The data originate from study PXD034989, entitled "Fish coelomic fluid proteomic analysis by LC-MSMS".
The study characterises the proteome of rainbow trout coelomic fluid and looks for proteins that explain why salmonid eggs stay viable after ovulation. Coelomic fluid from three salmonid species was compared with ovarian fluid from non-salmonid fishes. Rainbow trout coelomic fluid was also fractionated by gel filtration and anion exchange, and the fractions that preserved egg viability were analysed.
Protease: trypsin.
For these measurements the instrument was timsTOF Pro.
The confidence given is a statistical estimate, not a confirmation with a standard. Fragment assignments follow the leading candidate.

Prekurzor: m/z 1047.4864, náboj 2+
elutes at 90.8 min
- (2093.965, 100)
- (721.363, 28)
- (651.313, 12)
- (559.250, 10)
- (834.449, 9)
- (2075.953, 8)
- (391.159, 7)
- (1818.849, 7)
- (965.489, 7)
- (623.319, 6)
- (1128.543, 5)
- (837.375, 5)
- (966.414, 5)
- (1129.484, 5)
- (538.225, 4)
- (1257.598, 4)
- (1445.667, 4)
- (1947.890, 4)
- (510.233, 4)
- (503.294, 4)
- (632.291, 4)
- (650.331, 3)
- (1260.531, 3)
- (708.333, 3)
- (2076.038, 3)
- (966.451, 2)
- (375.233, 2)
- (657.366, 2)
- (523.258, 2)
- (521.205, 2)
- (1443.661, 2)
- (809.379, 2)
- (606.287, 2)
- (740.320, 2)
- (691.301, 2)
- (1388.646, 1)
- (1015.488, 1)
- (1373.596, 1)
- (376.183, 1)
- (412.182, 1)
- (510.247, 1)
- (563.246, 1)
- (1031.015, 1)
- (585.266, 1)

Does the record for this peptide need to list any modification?
Yep: oxidation on M13.

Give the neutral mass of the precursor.
M = (m/z − 1.00728) × 2 = 2092.958 Da.

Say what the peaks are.
375.23 -> y3; 503.29 -> y4; 650.33 -> y5; 721.36 -> y6; 834.45 -> y7; 965.49 -> y8; 1128.54 -> y9; 1257.60 -> y10; 1443.66 -> y12; 1818.85 -> y15; 391.16 -> b3; 538.23 -> b4; 651.31 -> b5; 708.33 -> b6; 837.38 -> b7; 966.41 -> b8; 1129.48 -> b9; 1260.53 -> b10; 1373.60 -> b11; 657.37 -> y6-CH4SO; 521.21 -> b4-NH3; 691.30 -> b6-NH3; 510.23 -> a4; 623.32 -> a5; 809.38 -> a7; 1015.49 -> precursor-CH4SO++; 2093.97 -> precursor; 376.18 -> int(DFL)

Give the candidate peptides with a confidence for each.
FQDFLGEEYMIAM[Oxidation]QSLR
Match confidence: almost certain, 99%